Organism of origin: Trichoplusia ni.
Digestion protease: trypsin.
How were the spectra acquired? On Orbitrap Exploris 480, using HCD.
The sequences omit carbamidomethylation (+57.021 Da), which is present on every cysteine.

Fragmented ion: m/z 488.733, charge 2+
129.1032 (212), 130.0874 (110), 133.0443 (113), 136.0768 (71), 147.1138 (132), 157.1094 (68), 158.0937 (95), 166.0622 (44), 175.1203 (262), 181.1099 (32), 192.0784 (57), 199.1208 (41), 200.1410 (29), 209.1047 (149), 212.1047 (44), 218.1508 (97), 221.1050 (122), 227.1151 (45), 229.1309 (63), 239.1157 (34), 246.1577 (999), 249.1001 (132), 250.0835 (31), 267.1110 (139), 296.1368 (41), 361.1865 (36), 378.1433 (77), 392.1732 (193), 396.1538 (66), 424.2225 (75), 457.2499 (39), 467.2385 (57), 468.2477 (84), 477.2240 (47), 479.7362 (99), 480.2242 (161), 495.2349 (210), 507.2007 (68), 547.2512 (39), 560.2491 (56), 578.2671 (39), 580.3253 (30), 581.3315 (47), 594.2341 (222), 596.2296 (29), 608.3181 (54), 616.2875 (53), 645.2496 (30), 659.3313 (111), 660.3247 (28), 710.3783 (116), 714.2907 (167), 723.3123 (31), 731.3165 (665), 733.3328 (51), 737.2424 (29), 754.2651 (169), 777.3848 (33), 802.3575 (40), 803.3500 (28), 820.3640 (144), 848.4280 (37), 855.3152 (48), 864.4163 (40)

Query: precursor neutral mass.
975.451 Da, calculated as (m/z − 1.00728) × 2.

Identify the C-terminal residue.
Arginine, R.

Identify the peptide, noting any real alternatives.
RSWGEDAR
Conf.: firm

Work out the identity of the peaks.
175.1203 is y1, 246.1577 is y2, 361.1865 is y3, 547.2512 is y5, 733.3328 is y6, 820.3640 is y7, 616.2875 is b5, 731.3165 is b6, 802.3575 is b7, 157.1094 is y1-H2O, 158.0937 is y1-NH3, 229.1309 is y2-NH3, 227.1151 is b2-NH3, 714.2907 is b6-NH3, 479.7362 is precursor-H2O^2, 480.2242 is precursor-NH3^2

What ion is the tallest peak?
For m/z 246.1577, the assignment is y2: the last 2 residues (AR), charge 1+.

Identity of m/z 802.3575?
m/z 802.3575 is b7: the first 7 residues (RSWGEDA), charge 1+.

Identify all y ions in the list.
y1, y2, y3, y5, y6 and y7.

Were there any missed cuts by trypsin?
The enzyme failed to cut after R1, giving a count of 1.